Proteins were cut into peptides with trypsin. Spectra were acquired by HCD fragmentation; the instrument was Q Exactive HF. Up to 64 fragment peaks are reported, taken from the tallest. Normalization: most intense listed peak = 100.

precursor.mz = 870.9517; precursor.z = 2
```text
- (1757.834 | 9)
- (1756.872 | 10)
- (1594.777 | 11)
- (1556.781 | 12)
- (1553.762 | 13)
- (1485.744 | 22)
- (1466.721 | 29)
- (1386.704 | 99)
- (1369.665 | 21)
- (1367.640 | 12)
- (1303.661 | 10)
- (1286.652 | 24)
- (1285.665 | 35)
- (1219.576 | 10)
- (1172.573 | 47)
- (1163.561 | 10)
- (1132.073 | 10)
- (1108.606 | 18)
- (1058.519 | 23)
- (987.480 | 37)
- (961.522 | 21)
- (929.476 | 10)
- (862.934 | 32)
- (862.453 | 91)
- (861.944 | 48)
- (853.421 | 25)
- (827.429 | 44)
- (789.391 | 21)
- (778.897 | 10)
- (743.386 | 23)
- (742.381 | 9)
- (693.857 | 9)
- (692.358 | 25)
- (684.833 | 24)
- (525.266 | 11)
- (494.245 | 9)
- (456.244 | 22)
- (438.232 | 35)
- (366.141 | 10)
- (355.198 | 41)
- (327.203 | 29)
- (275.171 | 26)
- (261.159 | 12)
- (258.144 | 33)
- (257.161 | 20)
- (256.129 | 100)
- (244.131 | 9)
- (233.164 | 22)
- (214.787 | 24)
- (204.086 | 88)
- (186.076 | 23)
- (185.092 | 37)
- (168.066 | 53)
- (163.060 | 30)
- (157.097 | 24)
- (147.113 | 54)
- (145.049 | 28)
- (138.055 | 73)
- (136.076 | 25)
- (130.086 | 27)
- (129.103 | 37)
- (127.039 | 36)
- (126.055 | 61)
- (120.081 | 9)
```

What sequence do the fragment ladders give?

A precursor at m/z 870.9517 with charge 2+ means a neutral mass of 1739.889 Da.

y ions, from the C-terminus, starting at water plus a proton (19.018):
y1 147.113: +128.095 = K
y2 275.171: +128.058 = Q
y3 438.232: +163.061 = Y
y4 525.266: +87.034 = S
y? 929.476: +404.210 = a gap, not read here
y? 1058.519: +129.043 = E
y? 1172.573: +114.054 = N
y? 1285.665: +113.092 = L/I
y? 1386.704: +101.039 = T
Remainder from the last y ion to MH+: 354.19 = a gap, not read here

b-ion ladder, read starting at the N-terminus, from a single proton (1.007):
b2 185.092: +184.085 = a gap, perhaps P + S
b3 256.129: +71.037 = A
b4 355.198: +99.069 = V
b5 456.244: +101.046 = T
b? 1303.661: +847.417 = a gap, not read here
b? 1466.721: +163.060 = Y
b? 1594.777: +128.056 = Q
Remainder from the last b ion to MH+ minus water: 128.11 = K

These singly charged ions give only part of the sequence: [184.085 Da]AVTLNE[404.210 Da]SYQK. Any L could be I.

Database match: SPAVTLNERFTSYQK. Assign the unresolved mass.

SP accounts for the 184.085 gap (calc. 184.085).
RFT accounts for the 404.210 gap (calc. 404.217).
Whole peptide: calculated 1739.884 Da, measured 1739.889.

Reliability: near certain, 99%
Fragment ions: {"y1": 147.113, "y2": 275.171, "y3": 438.232, "y4": 525.266, "y7": 929.476, "y8": 1058.519, "y9": 1172.573, "y10": 1285.665, "y11": 1386.704, "y11(2+)": 693.857, "y12": 1485.744, "y12(2+)": 743.386, "y13": 1556.781, "y13(2+)": 778.897, "y14(2+)": 827.429, "b2": 185.092, "b3": 256.129, "b4": 355.198, "b5": 456.244, "b12": 1303.661, "b13": 1466.721, "b14": 1594.777, "y1-H2O": 129.103, "y1-NH3": 130.086, "y2-H2O": 257.161, "y2-NH3": 258.144, "y11-NH3": 1369.665, "b12-NH3": 1286.652, "b14-NH3(2+)": 789.391, "a2": 157.097, "a4": 327.203, "prec-H2O(2+)": 861.944, "imm F": 120.081, "imm Y": 136.076, "prec-H2O(2+) M+1": 862.453}